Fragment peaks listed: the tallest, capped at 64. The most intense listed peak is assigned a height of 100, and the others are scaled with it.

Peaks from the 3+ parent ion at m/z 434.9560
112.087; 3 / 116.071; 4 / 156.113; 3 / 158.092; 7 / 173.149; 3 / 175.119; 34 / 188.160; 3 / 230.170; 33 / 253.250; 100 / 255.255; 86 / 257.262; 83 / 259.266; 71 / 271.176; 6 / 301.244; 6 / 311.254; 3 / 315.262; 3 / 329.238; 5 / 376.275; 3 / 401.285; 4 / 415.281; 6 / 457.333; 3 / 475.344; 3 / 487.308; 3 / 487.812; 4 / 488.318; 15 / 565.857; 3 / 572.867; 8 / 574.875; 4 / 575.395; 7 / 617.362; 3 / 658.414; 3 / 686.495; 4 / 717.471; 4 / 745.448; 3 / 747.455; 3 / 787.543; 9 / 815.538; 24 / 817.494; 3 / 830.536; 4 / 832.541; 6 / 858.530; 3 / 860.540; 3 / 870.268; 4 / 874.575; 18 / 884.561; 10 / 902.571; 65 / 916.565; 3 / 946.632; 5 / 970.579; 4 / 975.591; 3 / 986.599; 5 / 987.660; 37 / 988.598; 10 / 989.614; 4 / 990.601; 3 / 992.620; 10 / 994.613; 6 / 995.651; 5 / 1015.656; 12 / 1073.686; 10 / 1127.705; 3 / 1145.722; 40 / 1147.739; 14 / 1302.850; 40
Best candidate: [TMT6plex]-VK[TMT6plex]ESIIR (confidence 99%)
Modified residues: a TMT 6/10/11-plex tag on the N-terminus and a TMT 6/10/11-plex tag on K2
Molecular formula: C53[13C]8H109N13[15N]2O15
Calculated monoisotopic mass: 1301.8437 Da
Error: +1.9 ppm
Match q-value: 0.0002
Protein match: Cupin type-1 domain-containing protein (KIW84_032049, A0A9D4XTC5)
Position in protein: 229-235
Organism: Pisum sativum
Neutral mass: 1301.846 Da
Labelled peaks: imm(R-NH3) 112.087; y1-NH3 158.092; y1 175.119; intact tag 230.170; y2-NH3 271.176; a1 301.244; b1 329.238; y3 401.285; y6++ 487.812; y4 488.318; y5 617.362; b2 686.495; a3 787.543; b3 815.538; a4 874.575; b4-H2O 884.561; b4 902.571; a5 987.660; b5 1015.656; precursor 1302.850

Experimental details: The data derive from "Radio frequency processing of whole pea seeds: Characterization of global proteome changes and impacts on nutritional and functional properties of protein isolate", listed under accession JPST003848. The material is from Lathyrus oleraceus subsp. oleraceus. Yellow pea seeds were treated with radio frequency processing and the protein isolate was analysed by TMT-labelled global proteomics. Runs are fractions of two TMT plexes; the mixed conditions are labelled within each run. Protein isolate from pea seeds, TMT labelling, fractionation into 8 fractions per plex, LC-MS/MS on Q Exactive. Cleavage enzyme: trypsin. Data acquired on Q Exactive.